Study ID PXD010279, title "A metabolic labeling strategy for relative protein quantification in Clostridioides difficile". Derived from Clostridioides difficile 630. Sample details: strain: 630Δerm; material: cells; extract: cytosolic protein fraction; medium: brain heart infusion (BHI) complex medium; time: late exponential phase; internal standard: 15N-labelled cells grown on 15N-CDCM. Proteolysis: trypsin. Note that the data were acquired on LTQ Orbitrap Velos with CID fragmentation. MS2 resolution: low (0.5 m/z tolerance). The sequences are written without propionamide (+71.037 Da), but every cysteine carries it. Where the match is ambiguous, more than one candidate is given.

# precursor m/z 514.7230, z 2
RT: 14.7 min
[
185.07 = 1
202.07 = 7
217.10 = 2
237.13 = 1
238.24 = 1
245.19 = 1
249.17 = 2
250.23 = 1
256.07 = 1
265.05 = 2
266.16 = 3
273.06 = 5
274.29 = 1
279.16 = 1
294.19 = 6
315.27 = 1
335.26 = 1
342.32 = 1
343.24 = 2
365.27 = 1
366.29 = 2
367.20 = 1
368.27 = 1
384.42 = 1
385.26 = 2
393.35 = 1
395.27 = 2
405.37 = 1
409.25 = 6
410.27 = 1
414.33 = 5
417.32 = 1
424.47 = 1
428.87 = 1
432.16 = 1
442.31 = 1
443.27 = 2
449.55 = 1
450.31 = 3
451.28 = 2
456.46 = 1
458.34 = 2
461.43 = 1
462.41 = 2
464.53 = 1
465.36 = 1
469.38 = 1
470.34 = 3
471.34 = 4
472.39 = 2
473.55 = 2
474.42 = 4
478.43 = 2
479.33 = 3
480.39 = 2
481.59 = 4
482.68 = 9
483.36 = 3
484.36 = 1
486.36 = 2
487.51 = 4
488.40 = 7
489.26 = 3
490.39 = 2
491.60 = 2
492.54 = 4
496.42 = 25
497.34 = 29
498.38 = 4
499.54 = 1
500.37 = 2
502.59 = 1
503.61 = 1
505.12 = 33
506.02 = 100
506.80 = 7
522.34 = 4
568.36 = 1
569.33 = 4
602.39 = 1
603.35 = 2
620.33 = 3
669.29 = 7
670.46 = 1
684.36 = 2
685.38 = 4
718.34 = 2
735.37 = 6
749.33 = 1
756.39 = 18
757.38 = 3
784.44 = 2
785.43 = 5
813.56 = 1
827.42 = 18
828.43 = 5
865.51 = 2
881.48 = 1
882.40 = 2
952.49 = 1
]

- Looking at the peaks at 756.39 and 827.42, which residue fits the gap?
  They sit 71.03 apart, and that matches alanine (A) (residue mass 71.04).

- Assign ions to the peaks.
  294.19 [y2 +M[Oxidation]K]; 409.25 [y3 +D]; 522.34 [y4 +L]; 669.29 [y5 +M[Oxidation]]; 756.39 [y6 +S]; 827.42 [y7 +A]; 414.33 [y7²⁺]; 471.34 [y8²⁺ +N]; 202.07 [b2 +SN]; 273.06 [b3 +A]; 620.33 [b6 +SM[Oxidation]L]; 735.37 [b7 +D]; 603.35 [b6-NH3]; 506.02 [prec-H2O²⁺]; 410.27 [y3 iso1]; 670.46 [y5 iso1]; 757.38 [y6 iso1]; 828.43 [y7 iso1]

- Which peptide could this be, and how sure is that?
  SNASM[Oxidation]LDM[Oxidation]K (confidence 99%)